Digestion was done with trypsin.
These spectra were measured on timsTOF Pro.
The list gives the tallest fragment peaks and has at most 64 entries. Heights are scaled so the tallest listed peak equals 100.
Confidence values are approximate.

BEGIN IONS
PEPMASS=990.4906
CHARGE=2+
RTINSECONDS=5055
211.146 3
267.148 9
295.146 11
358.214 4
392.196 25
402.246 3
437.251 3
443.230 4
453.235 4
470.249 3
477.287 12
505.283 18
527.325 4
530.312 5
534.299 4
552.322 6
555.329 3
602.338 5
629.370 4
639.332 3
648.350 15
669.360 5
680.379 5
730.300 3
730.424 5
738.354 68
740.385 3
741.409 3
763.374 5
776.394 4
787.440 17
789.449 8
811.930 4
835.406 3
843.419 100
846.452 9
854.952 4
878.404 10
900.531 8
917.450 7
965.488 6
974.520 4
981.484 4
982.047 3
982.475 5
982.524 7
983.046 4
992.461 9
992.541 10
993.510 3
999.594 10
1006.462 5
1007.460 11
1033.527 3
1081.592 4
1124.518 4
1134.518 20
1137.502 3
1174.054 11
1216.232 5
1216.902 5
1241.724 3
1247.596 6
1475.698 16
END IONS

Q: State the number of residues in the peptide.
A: 16 amino acid residues.

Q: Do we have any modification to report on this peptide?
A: None to report.

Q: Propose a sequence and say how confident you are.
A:
1. FFPLPMIQQDDNPYVR	confident

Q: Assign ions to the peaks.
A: 843.42 [y14(2+)] | 738.35 [y12(2+)] | 392.20 [b3] | 1134.52 [y9] | 505.28 [b4] | 1475.70 [y12] | 648.35 [y5] | 477.29 [a4] | 295.15 [b2] | 878.40 [y7] | 846.45 [b7] | 267.15 [a2] | 552.32 [internal PLPMI] | 1247.60 [y10] | 602.34 [b5] | 763.37 [y6] | 1006.46 [y8] | 680.38 [internal PLPMIQ] | 974.52 [b8] | 534.30 [y4] | 981.48 [p-18(2+)] | 358.21 [internal FPL] | 437.25 [y3] | 211.15 [internal PL]
Probable second peptide in the scan: LVDNLNAEIVLGTVQNIR (2+, m/z 991.06): 402.25 [y3] | 629.37 [y5] | 669.36 [b6] | 730.42 [y6] | 787.44 [y7] | 900.53 [y8] | 982.52 [b9] | 999.59 [y9] | 1081.59 [b10] | 1241.72 [y11]